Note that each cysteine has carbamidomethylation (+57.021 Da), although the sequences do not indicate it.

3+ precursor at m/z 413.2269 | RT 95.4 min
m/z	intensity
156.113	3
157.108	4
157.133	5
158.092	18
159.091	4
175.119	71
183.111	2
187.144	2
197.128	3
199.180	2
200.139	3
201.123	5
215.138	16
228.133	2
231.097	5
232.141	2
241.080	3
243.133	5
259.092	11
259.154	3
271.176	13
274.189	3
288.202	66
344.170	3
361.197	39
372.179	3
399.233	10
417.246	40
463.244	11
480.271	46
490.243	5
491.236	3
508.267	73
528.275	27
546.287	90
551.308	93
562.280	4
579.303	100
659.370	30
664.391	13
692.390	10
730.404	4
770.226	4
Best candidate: RFGFALEEIR (prob. 0.99)
Chemical formula: C57H88N16O15
Monoisotopic mass: 1236.6615 Da
Bond coverage: 7 of 9
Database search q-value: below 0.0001
Protein's organism: Ruegeria pomeroyi
Order not fixed by the main ion series: R1-G3
Fragment ions:
mz,ion
157.108,y_1-H2O
158.092,y_1-NH3
175.119,y_1
215.138,int LE-CO
231.097,int EE-CO
241.080,int EE-H2O
243.133,int LE
259.092,int EE
271.176,y_2-NH3
288.202,y_2
344.170,b_3-NH3
361.197,b_3
399.233,y_3-H2O
417.246,y_3
480.271,a_4
491.236,b_4-NH3
508.267,b_4
528.275,y_4-H2O
546.287,y_4
551.308,a_5
562.280,b_5-NH3
579.303,b_5
659.370,y_5
664.391,a_6
692.390,b_6
730.404,y_6

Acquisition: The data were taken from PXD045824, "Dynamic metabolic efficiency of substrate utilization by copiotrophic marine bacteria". Species listed for the study: Alteromonas macleodii and Ruegeria pomeroyi DSS-3. Sample conditions: strain: DSS-3; material: cells; medium: acetate. The digesting enzyme was trypsin. Note that the instrument was Orbitrap Fusion.